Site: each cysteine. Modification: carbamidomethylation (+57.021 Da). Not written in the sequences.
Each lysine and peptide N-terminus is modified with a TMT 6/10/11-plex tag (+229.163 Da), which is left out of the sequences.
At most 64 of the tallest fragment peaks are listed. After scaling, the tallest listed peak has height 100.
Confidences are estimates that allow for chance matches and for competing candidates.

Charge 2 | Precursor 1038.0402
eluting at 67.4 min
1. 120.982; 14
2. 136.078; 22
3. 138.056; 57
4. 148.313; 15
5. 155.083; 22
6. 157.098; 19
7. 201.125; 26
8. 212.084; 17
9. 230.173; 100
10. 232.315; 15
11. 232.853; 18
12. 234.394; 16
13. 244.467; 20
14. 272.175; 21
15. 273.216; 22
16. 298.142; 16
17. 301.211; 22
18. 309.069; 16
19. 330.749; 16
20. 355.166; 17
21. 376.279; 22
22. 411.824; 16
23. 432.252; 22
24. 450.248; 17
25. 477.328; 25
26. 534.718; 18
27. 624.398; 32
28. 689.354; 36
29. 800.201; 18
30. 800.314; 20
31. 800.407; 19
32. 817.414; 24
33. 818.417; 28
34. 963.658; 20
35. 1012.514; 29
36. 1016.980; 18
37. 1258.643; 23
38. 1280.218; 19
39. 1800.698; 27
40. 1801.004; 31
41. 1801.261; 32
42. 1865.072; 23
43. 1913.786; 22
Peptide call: AMQEQLENYDFTK
ID confidence: near certain
Not ruled out: none in contention
Molecular formula: C86[13C]8H145N19[15N]2O29S
Matched intensity: 32%
Cleavages seen: 7 of 12
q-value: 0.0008
Protein match: EH domain-containing protein 4 (Ehd4, Q9EQP2)
Measured neutral mass: 2074.066 Da
Stretches of unproven order: Q3-E4, L6-D10
Assignments: y1 376.279; y2 477.328; y3 624.398; b1 301.211; b2 432.252; b4 689.354; b5 817.414; a1 273.216; imm. Y 136.078; cleaved tag 230.173

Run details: Conditions of this sample: organism: Mus musculus; material: skin; treatment: vehicle (propylene glycol, ethanol, water); time: 1 week; fraction: 4. The peptides come from proteins digested with trypsin. Instrument and fragmentation method: Q Exactive, HCD.